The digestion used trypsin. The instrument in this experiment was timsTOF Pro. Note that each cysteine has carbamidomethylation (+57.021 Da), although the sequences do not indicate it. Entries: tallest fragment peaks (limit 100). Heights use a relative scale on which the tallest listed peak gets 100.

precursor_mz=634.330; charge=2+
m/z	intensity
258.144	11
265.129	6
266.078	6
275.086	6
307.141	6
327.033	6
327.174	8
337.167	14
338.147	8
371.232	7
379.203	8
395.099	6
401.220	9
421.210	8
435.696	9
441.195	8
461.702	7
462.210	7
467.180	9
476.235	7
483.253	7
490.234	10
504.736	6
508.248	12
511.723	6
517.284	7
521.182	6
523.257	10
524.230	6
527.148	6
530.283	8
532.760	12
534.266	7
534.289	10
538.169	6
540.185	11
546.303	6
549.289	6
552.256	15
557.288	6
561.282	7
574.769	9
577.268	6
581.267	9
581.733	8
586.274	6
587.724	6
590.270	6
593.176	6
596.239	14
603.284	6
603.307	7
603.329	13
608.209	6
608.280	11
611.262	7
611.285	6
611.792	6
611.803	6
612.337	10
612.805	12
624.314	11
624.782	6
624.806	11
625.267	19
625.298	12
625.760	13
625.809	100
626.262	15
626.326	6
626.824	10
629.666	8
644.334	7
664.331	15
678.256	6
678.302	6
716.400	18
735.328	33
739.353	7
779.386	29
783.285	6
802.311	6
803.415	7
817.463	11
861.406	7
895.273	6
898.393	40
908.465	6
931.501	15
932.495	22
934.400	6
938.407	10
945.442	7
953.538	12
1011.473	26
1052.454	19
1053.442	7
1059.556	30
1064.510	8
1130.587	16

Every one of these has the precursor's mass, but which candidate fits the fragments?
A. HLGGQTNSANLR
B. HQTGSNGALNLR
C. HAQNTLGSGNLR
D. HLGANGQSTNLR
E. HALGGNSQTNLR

HAQNTLGSGNLR, listed as C. Matched b and y fragment ions: 1 for A, 2 for B, 10 for C, 2 for D and 4 for E.

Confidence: 99%
Ions assigned: 258.144 int. LGS; 337.167 b3; 530.283 y10²⁺; 546.303 y5; 552.256 b5; 557.288 y11-NH3²⁺; 603.329 y6; 625.809 prec-NH3²⁺; 716.400 y7; 817.463 y8; 931.501 y9; 1059.556 y10; 1130.587 y11